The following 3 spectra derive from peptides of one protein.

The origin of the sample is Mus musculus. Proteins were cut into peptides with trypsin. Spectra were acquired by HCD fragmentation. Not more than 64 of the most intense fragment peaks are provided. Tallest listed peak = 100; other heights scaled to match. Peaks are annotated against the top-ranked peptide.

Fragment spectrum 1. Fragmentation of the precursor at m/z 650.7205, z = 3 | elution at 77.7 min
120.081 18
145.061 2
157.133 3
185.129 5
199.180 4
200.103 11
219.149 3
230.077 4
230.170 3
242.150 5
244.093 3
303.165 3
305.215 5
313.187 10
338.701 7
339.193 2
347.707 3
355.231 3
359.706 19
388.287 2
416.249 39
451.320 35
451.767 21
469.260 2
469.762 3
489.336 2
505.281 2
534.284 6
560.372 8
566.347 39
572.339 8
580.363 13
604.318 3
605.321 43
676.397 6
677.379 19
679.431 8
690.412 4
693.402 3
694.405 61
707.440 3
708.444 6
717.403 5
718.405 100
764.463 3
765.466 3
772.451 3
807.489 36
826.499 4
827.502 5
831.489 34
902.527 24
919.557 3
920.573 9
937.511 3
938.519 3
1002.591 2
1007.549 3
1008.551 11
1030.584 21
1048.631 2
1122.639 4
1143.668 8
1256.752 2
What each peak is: 451.320 y(1), 566.347 y(2), 694.405 y(3), 347.707 y(3)^2, 807.489 y(4), 920.573 y(5), 1048.631 y(6), 534.284 b(2), 605.321 b(3), 718.405 b(4), 831.489 b(5), 902.527 b(6), 1030.584 b(7), 1143.668 b(8), 1256.752 b(9), 676.397 y(3)-H2O, 677.379 y(3)-NH3, 338.701 y(3)-H2O^2, 339.193 y(3)-NH3^2, 690.412 a(4), 1002.591 a(7), 157.133 internal AL-CO, 185.129 internal AL, 200.103 internal AQ, 242.150 internal QL, 244.093 internal QD, 313.187 internal LAQ, 355.231 internal QLI, 305.215 whole tag
Candidate: [TMTpro]-DNALLAQLIQDK[TMTpro], 99%

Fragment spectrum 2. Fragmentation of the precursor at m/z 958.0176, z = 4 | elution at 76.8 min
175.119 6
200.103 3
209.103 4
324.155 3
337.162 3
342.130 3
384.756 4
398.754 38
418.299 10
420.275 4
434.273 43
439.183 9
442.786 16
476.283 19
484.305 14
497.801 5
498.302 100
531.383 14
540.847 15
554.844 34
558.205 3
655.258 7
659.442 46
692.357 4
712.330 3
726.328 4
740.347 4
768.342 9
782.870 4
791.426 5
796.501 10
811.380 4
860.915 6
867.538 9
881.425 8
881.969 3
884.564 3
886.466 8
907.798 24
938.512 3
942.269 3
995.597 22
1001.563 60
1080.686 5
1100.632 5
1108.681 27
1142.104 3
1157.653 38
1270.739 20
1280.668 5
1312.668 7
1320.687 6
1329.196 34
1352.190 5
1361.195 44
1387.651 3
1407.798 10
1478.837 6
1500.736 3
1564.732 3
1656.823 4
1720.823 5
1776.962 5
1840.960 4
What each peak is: 175.119 y(1), 476.283 y(4), 692.357 y(6), 791.426 y(7), 1001.563 y(9), 1100.632 y(10), 1157.653 y(11), 1270.739 y(12), 1407.798 y(13), 1478.837 y(14), 1840.960 y(17), 1142.104 y(21)^2, 1312.668 y(24)^2, 1361.195 y(25)^2, 907.798 y(25)^3, 418.299 b(1), 531.383 b(2), 659.442 b(3), 796.501 b(4), 398.754 b(4)^2, 867.538 b(5), 434.273 b(5)^2, 995.597 b(6), 498.302 b(6)^2, 1108.681 b(7), 554.844 b(7)^2, 881.969 b(13)^2, 938.512 b(14)^2, 1776.962 y(17)-CH4SO, 1280.668 y(24)-CH4SO^2, 1329.196 y(25)-CH4SO^2, 1352.190 y(25)-H2O^2, 1080.686 a(7), 200.103 internal AQ, 209.103 internal HA, 324.155 internal PPE, 337.162 internal QHA, 342.130 internal PED, 439.183 internal PPED, 558.205 internal PEDSE, 655.258 internal PPEDSE
Candidate: [TMTpro]-LIQHAQIPPEDSEIITNM[Oxidation]AHLGVPIVTDSTLR, 99%

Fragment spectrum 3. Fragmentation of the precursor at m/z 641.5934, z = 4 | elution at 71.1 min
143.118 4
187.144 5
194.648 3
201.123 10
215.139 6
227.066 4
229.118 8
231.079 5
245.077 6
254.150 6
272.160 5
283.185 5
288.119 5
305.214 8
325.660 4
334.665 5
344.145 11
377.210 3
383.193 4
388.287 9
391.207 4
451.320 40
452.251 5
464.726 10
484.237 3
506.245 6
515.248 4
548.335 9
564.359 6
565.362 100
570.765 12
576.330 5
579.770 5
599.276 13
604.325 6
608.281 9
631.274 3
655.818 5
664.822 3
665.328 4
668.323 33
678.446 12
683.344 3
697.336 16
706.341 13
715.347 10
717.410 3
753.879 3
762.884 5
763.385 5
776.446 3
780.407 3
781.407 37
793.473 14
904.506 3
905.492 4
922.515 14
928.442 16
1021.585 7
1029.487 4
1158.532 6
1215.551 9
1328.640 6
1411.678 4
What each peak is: 451.320 y(1), 565.362 y(2), 283.185 y(2)^2, 678.446 y(3), 793.473 y(4), 922.515 y(5), 1021.585 y(6), 452.251 b(1), 668.323 b(3), 781.407 b(4), 928.442 b(5), 1029.487 b(6), 1158.532 b(7), 1215.551 b(8), 1328.640 b(9), 548.335 y(2)-NH3, 776.446 y(4)-NH3, 904.506 y(5)-H2O, 905.492 y(5)-NH3, 604.325 b(3)-CH4SO, 717.410 b(4)-CH4SO, 1411.678 b(10)-H2O, 187.144 internal IT-CO, 201.123 internal DI-CO, 215.139 internal IT, 227.066 internal ED-H2O, 229.118 internal DI, 245.077 internal ED, 254.150 internal GIT-H2O, 272.160 internal GIT, 288.119 internal TEG, 344.145 internal VED, 305.214 whole tag
Candidate: [TMTpro]-M[Oxidation]TDIM[Oxidation]TEGITIVEDINK[TMTpro], 99%

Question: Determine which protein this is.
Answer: Syntaxin-binding protein 1 (Stxbp1, O08599).

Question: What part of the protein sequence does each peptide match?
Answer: MTDIMTEGITIVEDINK (47-63), DNALLAQLIQDK (197-208), LIQHAQIPPEDSEIITNMAHLGVPIVTDSTLR (426-457).

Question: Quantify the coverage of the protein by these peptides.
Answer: covered=61; length=594 residues; coverage=10%